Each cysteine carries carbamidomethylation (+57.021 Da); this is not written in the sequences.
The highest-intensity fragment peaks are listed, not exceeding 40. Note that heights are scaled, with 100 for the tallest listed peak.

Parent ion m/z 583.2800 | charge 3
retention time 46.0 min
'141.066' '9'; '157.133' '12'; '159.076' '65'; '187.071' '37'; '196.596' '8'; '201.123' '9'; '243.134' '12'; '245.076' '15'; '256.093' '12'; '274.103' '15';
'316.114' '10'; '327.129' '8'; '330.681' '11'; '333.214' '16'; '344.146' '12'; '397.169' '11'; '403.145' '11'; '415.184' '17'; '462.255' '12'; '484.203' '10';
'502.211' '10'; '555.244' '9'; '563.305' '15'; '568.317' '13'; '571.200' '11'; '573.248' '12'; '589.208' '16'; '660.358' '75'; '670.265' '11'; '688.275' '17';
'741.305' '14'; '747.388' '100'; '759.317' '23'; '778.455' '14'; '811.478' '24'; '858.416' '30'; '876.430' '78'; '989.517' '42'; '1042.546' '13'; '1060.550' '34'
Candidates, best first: {"DASADEVALESPTESVK": "99%"}
PTMs: none; Elemental formula: C72H118N18O32; Bond coverage: 11 of 16; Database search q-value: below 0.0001; Precursor neutral mass: 1746.818 Da; Residues whose order the peaks leave open: D1-A2, A4-E6, S15-K17
Peak labels: y7 at 747.388, y8 at 876.430, y6 at 660.358, a2 at 159.076, y9 at 989.517, b2 at 187.071, y10 at 1060.550, y8-H2O at 858.416, b8 at 759.317, int. ADEV at 415.184, b7 at 688.275, b6 at 589.208, y3 at 333.214, y5 at 563.305, int. DE at 245.076, b3 at 274.103, b8-H2O at 741.305, y10-H2O at 1042.546, b3-H2O at 256.093, y4 at 462.255, int. DEV at 344.146, int. LE at 243.134, y6++ at 330.681, b6-H2O at 571.200, b7-H2O at 670.265, int. SADE at 403.145, int. ADE at 316.114, b4-H2O at 327.129

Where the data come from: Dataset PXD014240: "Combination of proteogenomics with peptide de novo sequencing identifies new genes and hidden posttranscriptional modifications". organism=Sordaria macrospora. The sample: strain: R19027 (wild type); genotype: wild type; genome: PRJNA391581; material: mycelium; time: 7 days; medium: BMM liquid medium; method: trypsin digestion, pH 8. Proteins were cut into peptides with trypsin.